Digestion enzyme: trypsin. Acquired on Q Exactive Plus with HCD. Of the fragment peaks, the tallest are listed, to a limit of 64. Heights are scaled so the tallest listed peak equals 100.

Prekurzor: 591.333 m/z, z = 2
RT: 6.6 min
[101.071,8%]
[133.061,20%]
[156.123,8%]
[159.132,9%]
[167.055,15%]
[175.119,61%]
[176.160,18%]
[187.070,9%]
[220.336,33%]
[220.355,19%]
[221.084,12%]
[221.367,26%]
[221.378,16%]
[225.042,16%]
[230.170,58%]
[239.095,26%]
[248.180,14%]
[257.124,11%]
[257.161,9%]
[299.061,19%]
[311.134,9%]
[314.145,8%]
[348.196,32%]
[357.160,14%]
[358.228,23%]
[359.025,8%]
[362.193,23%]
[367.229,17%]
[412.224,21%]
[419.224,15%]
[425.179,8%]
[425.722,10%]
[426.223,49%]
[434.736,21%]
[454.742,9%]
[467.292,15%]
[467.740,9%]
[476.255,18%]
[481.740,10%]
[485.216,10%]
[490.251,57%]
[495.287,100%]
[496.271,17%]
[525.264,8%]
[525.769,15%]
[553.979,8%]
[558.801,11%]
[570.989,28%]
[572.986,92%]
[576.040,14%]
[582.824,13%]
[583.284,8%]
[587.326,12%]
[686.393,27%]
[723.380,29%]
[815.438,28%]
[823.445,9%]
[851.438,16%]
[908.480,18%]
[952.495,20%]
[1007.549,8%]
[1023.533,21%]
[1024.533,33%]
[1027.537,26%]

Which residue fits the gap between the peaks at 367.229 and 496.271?
The distance between the peaks is 129.042, which fits the residue mass of glutamate (E), 129.043.

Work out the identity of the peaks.
| m/z | ion |
|---|---|
| 101.071 | immonium Q |
| 175.119 | y1+ |
| 230.170 | cleaved tag |
| 257.161 | y2-NH3+ |
| 367.229 | b1+ |
| 419.224 | b6++ |
| 454.742 | b7++ |
| 496.271 | b2+ |
| 582.824 | parent-NH3++ |
| 587.326 | y6+ |
| 686.393 | y7+ |
| 815.438 | y8+ |
| 908.480 | b7+ |
| 1007.549 | b8+ |

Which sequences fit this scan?
(tmt)-HEVGQGAVR
Estimated confidence: secure, 99%
Close rivals: none

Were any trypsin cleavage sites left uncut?
No missed cleavages.

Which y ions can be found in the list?
y1, y6, y7 and y8.

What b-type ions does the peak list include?
b1, b2, b6, b7 and b8.

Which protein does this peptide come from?
Hydrogenase expression/formation protein HypE (hypE, A0ABX6NI24), residues 292 to 300.